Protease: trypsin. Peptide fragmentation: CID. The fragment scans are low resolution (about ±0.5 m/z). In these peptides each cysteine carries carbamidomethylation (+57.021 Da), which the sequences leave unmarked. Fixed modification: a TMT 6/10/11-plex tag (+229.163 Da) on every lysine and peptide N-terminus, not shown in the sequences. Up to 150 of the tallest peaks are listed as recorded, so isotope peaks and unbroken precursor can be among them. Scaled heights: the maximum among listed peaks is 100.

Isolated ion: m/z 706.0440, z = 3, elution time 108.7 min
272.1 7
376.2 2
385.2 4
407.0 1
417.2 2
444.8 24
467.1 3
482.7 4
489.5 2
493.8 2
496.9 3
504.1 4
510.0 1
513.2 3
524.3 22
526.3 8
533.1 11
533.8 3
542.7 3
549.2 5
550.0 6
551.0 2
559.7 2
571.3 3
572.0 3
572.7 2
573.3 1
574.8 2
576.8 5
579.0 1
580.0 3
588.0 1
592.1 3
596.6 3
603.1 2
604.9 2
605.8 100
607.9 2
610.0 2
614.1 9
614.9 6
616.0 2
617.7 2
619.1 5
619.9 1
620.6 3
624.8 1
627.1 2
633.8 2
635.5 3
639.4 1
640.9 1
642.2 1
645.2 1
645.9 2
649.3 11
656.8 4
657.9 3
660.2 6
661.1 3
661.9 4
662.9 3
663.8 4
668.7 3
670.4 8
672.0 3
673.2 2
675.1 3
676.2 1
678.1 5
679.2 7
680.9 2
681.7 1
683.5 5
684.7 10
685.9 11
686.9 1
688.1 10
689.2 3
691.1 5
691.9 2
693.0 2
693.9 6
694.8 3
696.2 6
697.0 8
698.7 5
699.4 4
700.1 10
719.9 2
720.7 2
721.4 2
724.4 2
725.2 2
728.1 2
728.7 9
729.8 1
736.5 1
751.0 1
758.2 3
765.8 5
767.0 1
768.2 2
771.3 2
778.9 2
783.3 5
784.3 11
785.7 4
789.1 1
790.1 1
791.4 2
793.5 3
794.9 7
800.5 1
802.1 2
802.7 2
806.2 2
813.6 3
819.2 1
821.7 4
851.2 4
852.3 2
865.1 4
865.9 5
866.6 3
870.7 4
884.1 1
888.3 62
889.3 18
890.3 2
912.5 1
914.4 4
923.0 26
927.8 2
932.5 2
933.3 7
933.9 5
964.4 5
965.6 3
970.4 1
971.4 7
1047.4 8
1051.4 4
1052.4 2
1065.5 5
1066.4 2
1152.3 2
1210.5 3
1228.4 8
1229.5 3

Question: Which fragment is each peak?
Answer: y2 = 272.1; y3 = 385.2; y7++ = 444.8; y4 = 513.2; b7-H2O++ = 524.3; b7++ = 533.1; b8-H2O++ = 605.8; y5 = 660.2; y5 isotope = 661.1; p-H2O+++ = 700.1; b10++ = 728.7; y6 = 791.4; b5 = 851.2; b5 isotope = 852.3; y7 = 888.3; y7 isotope = 889.3; b13++ = 923.0; b6 = 964.4; y8 = 1051.4; y8 isotope = 1052.4; b7 = 1065.5; b7 isotope = 1066.4; b8 = 1228.4; b8 isotope = 1229.5

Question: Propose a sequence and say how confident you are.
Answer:
  MLETFLTYPMFQIPR	very high, 99%

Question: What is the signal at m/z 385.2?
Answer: At m/z 385.2: y3, corresponding to the last 3 residues (IPR), charge 1+.